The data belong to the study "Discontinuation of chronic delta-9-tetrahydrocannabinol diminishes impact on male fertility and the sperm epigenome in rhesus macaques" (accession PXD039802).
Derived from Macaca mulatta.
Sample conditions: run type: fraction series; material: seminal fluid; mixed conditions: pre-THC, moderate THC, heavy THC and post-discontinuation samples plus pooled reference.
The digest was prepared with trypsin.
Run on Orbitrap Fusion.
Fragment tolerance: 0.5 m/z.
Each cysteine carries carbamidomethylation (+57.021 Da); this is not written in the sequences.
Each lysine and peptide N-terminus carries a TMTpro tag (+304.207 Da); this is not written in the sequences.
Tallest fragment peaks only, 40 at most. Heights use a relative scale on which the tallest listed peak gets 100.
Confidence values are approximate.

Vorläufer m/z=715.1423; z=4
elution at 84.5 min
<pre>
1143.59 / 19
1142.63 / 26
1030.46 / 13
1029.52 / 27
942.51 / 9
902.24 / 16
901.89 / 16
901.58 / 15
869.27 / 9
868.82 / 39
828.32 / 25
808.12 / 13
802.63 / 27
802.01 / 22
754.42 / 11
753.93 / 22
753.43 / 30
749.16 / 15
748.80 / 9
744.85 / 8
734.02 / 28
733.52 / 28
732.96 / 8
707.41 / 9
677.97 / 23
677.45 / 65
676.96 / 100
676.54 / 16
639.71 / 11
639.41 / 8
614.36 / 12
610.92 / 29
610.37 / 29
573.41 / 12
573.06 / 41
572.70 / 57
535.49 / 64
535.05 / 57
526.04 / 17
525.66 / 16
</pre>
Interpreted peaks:
614.36 y5
828.32 y7
942.51 y8
1029.52 y9
1142.63 y10
753.43 y13++
676.96 b6++
733.52 b7++
572.70 b9+++
639.71 b11+++
868.82 b17+++
802.01 b8++ or y14-H2O++
1030.46 y9 isotope
1143.59 y10 isotope
Top hit: KLQCVDLHIISNDVCAQVH (99%)
PTMs: only the fixed ones
Molecular formula: C111[13C]14H207N31[15N]4O36S2
Intensity explained: 42%
Bond coverage: 8 of 18
Precursor neutral mass: 2856.540 Da